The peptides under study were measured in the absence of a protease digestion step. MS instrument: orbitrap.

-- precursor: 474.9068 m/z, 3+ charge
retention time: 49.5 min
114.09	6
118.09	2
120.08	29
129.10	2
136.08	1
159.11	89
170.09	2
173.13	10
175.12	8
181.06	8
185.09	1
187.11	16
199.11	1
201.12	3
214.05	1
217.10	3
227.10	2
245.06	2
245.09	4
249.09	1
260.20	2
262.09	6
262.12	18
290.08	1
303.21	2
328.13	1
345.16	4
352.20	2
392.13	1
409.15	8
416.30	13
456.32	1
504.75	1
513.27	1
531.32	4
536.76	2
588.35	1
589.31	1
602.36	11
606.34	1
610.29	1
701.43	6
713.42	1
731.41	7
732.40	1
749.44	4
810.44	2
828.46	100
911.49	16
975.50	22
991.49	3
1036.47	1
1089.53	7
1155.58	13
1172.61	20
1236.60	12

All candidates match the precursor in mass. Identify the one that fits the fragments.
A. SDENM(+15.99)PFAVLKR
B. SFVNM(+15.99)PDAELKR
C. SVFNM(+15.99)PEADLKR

The answer is SVFNM(+15.99)PEADLKR, option C. Counting the matched b and y ions gives 3 for A, 7 for B and 11 for C.

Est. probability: 0.99
Fragment annotation:
175.12: y1 +R
303.21: y2 +K
416.30: y3 +L
531.32: y4 +D
602.36: y5 +A
731.41: y6 +E
828.46: y7 +P
975.50: y8 +M(+15.99)
1089.53: y9 +N
1236.60: y10 +F
187.11: b2 +SV
810.44: y7-H2O
536.76: y9-NH3²⁺
1172.61: y10-CH4SO
610.29: y10-NH3²⁺
159.11: a2
199.11: internal PE-CO
227.10: internal PE
262.09: internal NM(+15.99)
262.12: internal FN
409.15: internal FNM(+15.99)
120.08: imm F